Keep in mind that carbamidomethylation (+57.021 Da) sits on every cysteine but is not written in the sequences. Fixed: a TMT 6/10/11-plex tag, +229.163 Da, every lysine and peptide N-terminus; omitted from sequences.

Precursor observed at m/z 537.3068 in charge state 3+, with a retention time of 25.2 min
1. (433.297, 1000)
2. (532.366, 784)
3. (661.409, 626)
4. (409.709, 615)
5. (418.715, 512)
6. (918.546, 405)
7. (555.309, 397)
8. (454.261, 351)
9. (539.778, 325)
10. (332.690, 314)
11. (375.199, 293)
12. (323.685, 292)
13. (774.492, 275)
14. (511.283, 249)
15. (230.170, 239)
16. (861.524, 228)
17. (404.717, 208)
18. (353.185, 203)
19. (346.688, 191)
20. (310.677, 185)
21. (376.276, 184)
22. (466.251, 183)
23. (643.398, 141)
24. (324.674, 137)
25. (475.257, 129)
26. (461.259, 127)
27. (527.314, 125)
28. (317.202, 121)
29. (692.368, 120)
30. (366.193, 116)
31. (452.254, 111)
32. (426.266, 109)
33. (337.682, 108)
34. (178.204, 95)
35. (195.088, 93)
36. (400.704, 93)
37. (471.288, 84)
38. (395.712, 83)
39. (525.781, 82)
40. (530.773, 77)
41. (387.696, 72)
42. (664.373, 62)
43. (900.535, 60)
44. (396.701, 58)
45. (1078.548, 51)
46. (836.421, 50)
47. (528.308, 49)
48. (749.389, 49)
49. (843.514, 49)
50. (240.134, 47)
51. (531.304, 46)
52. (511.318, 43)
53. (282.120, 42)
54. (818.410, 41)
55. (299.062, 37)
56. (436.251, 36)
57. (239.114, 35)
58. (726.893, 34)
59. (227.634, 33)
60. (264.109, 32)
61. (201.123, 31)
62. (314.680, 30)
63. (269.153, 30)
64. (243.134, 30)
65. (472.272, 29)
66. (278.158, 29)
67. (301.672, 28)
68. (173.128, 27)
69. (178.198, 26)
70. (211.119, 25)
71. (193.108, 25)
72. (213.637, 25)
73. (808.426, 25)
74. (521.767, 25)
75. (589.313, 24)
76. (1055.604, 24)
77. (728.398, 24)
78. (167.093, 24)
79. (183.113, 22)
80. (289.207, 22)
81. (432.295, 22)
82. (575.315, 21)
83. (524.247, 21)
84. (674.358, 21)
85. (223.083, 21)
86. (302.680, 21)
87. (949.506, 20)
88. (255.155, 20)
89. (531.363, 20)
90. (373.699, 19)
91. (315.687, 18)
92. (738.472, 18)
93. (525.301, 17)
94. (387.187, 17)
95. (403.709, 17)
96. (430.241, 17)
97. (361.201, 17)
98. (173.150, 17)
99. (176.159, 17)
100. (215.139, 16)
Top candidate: SHTHGSLEVGK
Confidence: almost certain
Modifications: only the fixed ones; Formula: C64[13C]8H118N18[15N]2O21; Theoretical neutral mass: 1608.8989 Da; Error: -0.2 ppm; Matched intensity: 74%; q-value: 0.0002; Protein's organism: Mus musculus; Observed mass: 1608.899 Da
Fragment ions:
int(HG-CO) 167.093
int(SL-CO) 173.128
int(SL-H2O) 183.113
int(HG) 195.088
int(SL) 201.123
int(HT-CO) 211.119
int(LE-CO) 215.139
b2 2+ 227.634
whole tag 230.170
int(HT) 239.114
int(LE) 243.134
int(HGS-H2O) 264.109
b3-H2O 2+ 269.153
b3 2+ 278.158
int(HGS) 282.120
a1 289.207
b1 317.202
b4-H2O 2+ 337.682
b4 2+ 346.688
b5-H2O 2+ 366.193
b5 2+ 375.199
y1 376.276
int(GSLE) 387.187
b6-H2O 2+ 409.709
b6 2+ 418.715
a2 426.266
y2 433.297
b2-H2O 436.251
b2 454.261
b7-H2O 2+ 466.251
b7 2+ 475.257
a3 527.314
y8 2+ 528.308
b8-H2O 2+ 530.773
p-H2O 3+ 531.304
y3 532.366
b8 2+ 539.778
b3 555.309
b9 2+ 589.313
y4-H2O 643.398
y4 661.409
a4 664.373
b4-H2O 674.358
b4 692.368
b5 749.389
y5 774.492
a6 808.426
b6-H2O 818.410
b6 836.421
y6-H2O 843.514
y6 861.524
y7-H2O 900.535
y7 918.546
b7 949.506
y8 1055.604
b8 1078.548

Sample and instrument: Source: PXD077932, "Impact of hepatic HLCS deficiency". Sample species: Mus musculus. Sample conditions: run type: fraction series; material: liver; genotype: Hlcs floxed; time: 24 h fasted; tmt mix: eGFP-injected control and iCre-injected Hlcs liver knockout; fraction: 13. Proteolysis was carried out with trypsin. The measurements used Orbitrap Fusion Lumos as the mass spectrometer and HCD for fragmentation.